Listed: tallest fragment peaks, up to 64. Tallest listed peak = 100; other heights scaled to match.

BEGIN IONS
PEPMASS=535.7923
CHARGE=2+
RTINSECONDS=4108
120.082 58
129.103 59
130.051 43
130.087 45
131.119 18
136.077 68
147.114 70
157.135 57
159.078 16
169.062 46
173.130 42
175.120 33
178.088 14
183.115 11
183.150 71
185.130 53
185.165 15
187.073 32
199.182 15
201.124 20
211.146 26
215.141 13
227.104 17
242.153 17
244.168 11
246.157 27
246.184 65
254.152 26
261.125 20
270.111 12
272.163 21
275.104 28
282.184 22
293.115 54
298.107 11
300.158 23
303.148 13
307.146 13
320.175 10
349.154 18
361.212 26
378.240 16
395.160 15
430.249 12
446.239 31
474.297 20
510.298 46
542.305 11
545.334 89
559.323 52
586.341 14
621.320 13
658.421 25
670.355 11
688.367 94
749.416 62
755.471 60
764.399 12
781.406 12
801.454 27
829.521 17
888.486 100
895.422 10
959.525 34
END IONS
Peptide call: EGEPIALDVK
Confidence: 99%
Theoretical neutral mass: 1069.5655 Da
Precursor error: +4.2 ppm
Explained intensity: 34%
Bond coverage: 8 of 9
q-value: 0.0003
Peak labels: y1-18 (129.103), y1-17 (130.087), y1 (147.114), a2 (159.078), b2-18 (169.062), b2 (187.073), y2 (246.184), internal PIA (282.184), b3-18 (298.107), internal ALD (300.158), y3 (361.212), y7(2+) (378.240), b4-18 (395.160), y4 (474.297), internal PIALD (510.298), y5 (545.334), y6 (658.421), y7 (755.471)

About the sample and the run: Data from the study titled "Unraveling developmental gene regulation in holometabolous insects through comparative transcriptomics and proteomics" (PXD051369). This one is from Bombyx mori. Sample details: material: whole animal; time: egg, freshly laid (white); stage: egg. The digesting enzyme was trypsin. How were the spectra acquired? On Orbitrap Exploris 480, using HCD.